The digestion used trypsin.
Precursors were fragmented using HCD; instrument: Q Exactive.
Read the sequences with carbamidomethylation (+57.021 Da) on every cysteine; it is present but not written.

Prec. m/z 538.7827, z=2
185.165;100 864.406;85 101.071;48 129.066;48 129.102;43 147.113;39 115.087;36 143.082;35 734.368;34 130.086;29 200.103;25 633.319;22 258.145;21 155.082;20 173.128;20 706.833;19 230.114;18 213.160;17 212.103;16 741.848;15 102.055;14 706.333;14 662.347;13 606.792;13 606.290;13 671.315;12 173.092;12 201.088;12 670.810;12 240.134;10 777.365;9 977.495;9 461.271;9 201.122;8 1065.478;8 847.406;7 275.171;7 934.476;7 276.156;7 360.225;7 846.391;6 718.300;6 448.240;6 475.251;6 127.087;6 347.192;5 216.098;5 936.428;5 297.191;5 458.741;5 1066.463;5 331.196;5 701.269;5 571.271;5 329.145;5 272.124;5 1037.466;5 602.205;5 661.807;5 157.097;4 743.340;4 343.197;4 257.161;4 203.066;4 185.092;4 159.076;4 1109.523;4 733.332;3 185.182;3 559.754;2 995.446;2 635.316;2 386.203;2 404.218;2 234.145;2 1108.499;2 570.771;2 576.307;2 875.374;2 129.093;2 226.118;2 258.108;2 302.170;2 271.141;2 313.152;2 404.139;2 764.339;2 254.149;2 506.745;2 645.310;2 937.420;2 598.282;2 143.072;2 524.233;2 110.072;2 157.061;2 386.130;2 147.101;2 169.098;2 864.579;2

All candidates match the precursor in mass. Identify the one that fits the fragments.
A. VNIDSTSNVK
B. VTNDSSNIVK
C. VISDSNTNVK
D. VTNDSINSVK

Which one? C, VISDSNTNVK. b and y ion matches: 3 for A, 4 for B, 7 for C and 3 for D.

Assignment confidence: almost certain
Peak identities:
mz,ion
147.113,y1
360.225,y3
461.271,y4
662.347,y6
864.406,y8
977.495,y9
213.160,b2
129.102,y1-18
130.086,y1-17
343.197,y3-17
846.391,y8-18
598.282,b6-18
185.165,a2
404.139,int SDSN